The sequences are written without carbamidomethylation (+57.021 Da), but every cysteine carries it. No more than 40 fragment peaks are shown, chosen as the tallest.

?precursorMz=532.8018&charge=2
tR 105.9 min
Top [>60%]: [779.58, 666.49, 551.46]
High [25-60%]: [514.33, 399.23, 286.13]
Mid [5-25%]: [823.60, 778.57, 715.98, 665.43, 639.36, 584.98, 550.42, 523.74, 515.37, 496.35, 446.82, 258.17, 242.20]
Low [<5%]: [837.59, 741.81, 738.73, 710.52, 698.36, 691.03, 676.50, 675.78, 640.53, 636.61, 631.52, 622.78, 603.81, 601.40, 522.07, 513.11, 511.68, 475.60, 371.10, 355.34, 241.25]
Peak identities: 666.49 y6, 779.58 y7, 551.46 y5, 514.33 b5, 286.13 b3, 399.23 b4, 523.74 precursor-18^2, 823.60 b8, 258.17 a3, 515.37 b5 13C, 496.35 b5-18, 242.20 y2, 710.52 b7, 355.34 y3
Peptide: DGLLDPVIGR(+10) - 99%
Modifications: a heavy SILAC label on R10
Monoisotopic mass: 1063.5901 Da
Share of listed intensity explained: 79%
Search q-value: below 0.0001
Protein: ATP-dependent Clp protease ATP-binding subunit ClpL (clpL, Q99R88)
Position in protein: 94-103
Taxon: Staphylococcus aureus
Measured neutral mass: 1063.589 Da
Stretches of unproven order: D1-L3, P6-V7, G9-R10

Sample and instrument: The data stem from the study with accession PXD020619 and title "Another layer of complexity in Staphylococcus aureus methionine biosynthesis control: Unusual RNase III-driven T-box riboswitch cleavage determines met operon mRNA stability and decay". Sample from Staphylococcus aureus subsp. aureus str. Newman. Digested with trypsin. Fragmentation used: CID. Fragment masses are of low resolution, good to about 0.5 m/z.